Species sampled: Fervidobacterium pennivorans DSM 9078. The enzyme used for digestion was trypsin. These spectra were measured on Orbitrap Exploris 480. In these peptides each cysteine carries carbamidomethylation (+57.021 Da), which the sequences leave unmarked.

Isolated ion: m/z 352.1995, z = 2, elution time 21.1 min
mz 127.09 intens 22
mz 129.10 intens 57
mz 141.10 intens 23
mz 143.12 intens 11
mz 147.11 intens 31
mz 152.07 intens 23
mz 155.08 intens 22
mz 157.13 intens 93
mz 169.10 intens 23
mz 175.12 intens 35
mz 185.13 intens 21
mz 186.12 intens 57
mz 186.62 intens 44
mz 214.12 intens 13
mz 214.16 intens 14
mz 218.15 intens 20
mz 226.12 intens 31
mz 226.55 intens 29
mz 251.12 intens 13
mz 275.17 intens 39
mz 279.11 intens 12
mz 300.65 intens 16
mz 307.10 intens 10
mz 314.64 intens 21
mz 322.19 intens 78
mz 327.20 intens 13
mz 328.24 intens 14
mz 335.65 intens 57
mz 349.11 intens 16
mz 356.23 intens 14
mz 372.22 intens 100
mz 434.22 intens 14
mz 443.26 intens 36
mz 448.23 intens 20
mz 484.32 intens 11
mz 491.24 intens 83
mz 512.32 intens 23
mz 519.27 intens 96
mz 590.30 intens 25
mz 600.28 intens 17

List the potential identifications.
AIAAAMR (95%)

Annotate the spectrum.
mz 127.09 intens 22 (?)
mz 129.10 intens 57 (?)
mz 141.10 intens 23 (?)
mz 143.12 intens 11 (?)
mz 147.11 intens 31 (?)
mz 152.07 intens 23 (?)
mz 155.08 intens 22 (?)
mz 157.13 intens 93 (a2)
mz 169.10 intens 23 (?)
mz 175.12 intens 35 (y1)
mz 185.13 intens 21 (b2)
mz 186.12 intens 57 (?)
mz 186.62 intens 44 (?)
mz 214.12 intens 13 (internal AAA)
mz 214.16 intens 14 (?)
mz 218.15 intens 20 (?)
mz 226.12 intens 31 (?)
mz 226.55 intens 29 (?)
mz 251.12 intens 13 (?)
mz 275.17 intens 39 (?)
mz 279.11 intens 12 (?)
mz 300.65 intens 16 (?)
mz 307.10 intens 10 (?)
mz 314.64 intens 21 (?)
mz 322.19 intens 78 (?)
mz 327.20 intens 13 (b4)
mz 328.24 intens 14 (?)
mz 335.65 intens 57 (?)
mz 349.11 intens 16 (?)
mz 356.23 intens 14 (?)
mz 372.22 intens 100 (?)
mz 434.22 intens 14 (?)
mz 443.26 intens 36 (?)
mz 448.23 intens 20 (y4)
mz 484.32 intens 11 (?)
mz 491.24 intens 83 (?)
mz 512.32 intens 23 (?)
mz 519.27 intens 96 (y5)
mz 590.30 intens 25 (?)
mz 600.28 intens 17 (?)

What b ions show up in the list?
b2 and b4.

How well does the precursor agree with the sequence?
The calculated m/z equals 352.1996; accordingly, the error equals -0.3 ppm.

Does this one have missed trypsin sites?
No site was missed.